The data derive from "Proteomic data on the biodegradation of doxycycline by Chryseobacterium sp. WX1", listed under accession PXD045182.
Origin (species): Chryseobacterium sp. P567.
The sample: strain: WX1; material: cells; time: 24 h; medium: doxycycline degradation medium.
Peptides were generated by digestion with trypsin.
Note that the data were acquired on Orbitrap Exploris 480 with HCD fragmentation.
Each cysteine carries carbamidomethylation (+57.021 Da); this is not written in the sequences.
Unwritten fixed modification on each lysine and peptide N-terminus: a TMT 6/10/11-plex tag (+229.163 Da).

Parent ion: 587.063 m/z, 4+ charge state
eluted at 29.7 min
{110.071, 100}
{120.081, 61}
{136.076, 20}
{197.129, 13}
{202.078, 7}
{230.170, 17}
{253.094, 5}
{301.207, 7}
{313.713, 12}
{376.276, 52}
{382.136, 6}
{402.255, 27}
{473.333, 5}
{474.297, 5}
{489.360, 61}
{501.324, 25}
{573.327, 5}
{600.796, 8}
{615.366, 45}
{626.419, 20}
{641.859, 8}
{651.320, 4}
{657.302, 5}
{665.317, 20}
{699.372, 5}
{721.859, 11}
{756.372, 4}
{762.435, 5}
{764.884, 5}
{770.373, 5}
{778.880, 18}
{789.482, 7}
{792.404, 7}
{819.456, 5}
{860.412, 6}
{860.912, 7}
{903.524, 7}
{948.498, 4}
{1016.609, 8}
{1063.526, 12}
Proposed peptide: ATVNFGEDHELNYHLK
Estimated confidence: confident
Modified residues: only the fixed ones
Theoretical neutral mass: 2344.2217 Da
Explained intensity: 94%
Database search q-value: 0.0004
Protein: Large ribosomal subunit protein bL21 (rplU, A0A411DPG2)
Location: 126-141
Specificity: one end was not made by the enzyme
Order taken from the database: none
Explained peaks: 110.071 imm H, 120.081 imm F, 136.076 imm Y, 230.170 cleaved tag, 253.094 int(DH), 301.207 b1+, 313.713 y3++, 376.276 y1+, 382.136 int(EDH), 402.255 b2+, 473.333 a3+, 489.360 y2+, 501.324 b3+, 573.327 y7++, 600.796 b9++, 615.366 b4+, 626.419 y3+, 641.859 y8++, 665.317 b10++, 699.372 y9++, 721.859 b11++, 762.435 b5+, 770.373 b12-NH3++, 778.880 b12++, 789.482 y4+, 792.404 y11++, 819.456 b6+, 860.412 b13++, 860.912 b13++ isotope, 903.524 y5+, 948.498 b7+, 1016.609 y6+, 1063.526 b8+